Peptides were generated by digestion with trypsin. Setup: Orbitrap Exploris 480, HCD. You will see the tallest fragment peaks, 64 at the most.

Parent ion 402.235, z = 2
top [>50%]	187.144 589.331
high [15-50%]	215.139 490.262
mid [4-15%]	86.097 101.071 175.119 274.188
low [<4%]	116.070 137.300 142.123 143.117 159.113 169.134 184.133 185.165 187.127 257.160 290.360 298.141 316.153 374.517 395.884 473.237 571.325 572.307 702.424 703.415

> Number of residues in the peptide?
Length: 7 residues.

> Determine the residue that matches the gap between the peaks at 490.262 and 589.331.
The gap comes to 99.069. The residue that fits is valine (V), residue mass 99.068.

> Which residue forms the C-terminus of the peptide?
R, arginine.

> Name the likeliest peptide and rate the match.
TIVSEVR
Confidence: almost certain, 98%
Next best: -

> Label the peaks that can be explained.
86.097: immonium L/I, 175.119: y(1)+, 187.144: a(2)+, 215.139: b(2)+, 257.160: y(2)-NH3+, 274.188: y(2)+, 298.141: internal-VSE-H2O, 316.153: internal-VSE, 473.237: y(4)-NH3+, 490.262: y(4)+, 571.325: y(5)-H2O+, 572.307: y(5)-NH3+, 589.331: y(5)+

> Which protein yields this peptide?
Lysosome-associated membrane glycoprotein 5 (BV898_13336, A0A1W0WB51, Hypsibius exemplaris), residues 234 to 240.

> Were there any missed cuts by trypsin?
Missed cleavages: none.